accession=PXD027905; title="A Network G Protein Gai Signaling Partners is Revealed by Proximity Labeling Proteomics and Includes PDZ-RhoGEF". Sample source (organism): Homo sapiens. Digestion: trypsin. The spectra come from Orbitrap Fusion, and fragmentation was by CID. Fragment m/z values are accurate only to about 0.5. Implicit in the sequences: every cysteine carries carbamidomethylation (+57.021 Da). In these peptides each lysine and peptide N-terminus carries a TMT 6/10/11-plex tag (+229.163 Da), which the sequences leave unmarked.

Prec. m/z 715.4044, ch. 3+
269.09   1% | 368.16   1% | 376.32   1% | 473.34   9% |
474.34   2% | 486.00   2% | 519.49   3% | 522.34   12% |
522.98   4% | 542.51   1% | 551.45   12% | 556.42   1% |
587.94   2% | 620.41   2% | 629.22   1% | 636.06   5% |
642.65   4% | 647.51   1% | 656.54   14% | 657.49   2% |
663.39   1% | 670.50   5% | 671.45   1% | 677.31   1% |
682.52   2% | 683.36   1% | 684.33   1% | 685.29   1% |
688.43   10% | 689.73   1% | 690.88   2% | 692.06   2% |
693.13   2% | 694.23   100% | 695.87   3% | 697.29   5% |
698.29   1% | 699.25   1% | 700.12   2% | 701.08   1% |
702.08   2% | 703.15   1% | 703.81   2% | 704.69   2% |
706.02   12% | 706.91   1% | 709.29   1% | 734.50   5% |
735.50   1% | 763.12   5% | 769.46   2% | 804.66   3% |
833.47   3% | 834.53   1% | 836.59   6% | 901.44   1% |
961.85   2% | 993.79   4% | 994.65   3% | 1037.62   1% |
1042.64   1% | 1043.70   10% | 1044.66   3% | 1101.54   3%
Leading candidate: LKMPDMHVNM[Oxidation]PK
Estimated confidence: confident
Formula: C86[13C]12H165N20[15N]3O23S3
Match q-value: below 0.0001
From protein: Neuroblast differentiation-associated protein AHNAK (AHNAK, Q09666)
Measured neutral mass: 2143.191 Da
Order taken from the database: L1-D5, P11-K12
Ion assignments:
- b7++, 656.54
- b8++, 706.02
- b5++, 522.34
- y7++, 551.45
- b5, 1043.70
- y2, 473.34
- b10++, 836.59
- y4, 734.50
- b9++, 763.12
- b5 isotope, 1044.66
- y5, 833.47
- y7, 1101.54
- y6++, 486.00
- y2 isotope, 474.34
- y5 isotope, 834.53
- y4 isotope, 735.50